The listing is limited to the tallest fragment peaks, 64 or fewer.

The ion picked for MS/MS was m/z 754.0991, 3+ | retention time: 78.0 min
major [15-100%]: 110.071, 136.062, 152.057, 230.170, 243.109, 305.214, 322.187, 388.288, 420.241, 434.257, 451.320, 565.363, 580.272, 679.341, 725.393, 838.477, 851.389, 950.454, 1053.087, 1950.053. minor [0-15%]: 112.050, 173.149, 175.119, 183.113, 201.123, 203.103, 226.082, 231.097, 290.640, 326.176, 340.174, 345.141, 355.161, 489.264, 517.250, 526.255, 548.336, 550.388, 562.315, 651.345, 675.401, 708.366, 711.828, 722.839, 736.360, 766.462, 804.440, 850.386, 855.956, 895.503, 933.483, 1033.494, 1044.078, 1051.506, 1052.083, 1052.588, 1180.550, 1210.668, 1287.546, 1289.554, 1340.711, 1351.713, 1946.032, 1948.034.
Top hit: (tmtpro)-EQLEEK(tmtpro)ESEVK(tmtpro), probability 90%
Mods: a TMTpro tag on the N-terminus, a TMTpro tag on K6 and a TMTpro tag on K11 | Theoretical neutral mass: 2259.2780 Da | Precursor error: -1.1 ppm | Backbone bonds with an ion: 9 of 10 | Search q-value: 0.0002 | Neutral mass: 2259.275 Da | Order taken from the database: S8-E9
Peaks accounted for:
y1: 451.320
whole tag: 305.214
b1: 434.257
b2: 562.315
y2: 550.388
y4: 766.462
b3: 675.401
b4: 804.440
y5: 895.503
b5: 933.483
b9²⁺: 855.956
Likely co-fragmented peptide: (tmtpro)-DC(cam)VGDVTENQIC(cam)NK(tmtpro) (3+), giving y2 565.363, b2 580.272, b3 679.341, y3 725.393, b4 736.360, y4 838.477, b5 851.389, b6 950.454, b7 1051.506, b8 1180.550

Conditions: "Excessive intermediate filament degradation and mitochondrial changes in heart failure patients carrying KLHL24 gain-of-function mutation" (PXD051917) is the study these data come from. The sample material stems from Homo sapiens. The study asks how a gain-of-function mutation in the ubiquitin ligase adaptor KLHL24 causes heart failure. It compares patient-derived induced pluripotent stem cell cardiomyocytes carrying the mutation with gene-repaired isogenic controls by TMT proteomics, and patient left ventricle tissue with control tissue by label-free proteomics. Digestion was done with trypsin. Peptides were fragmented with HCD and the spectra were recorded on Orbitrap Exploris 480.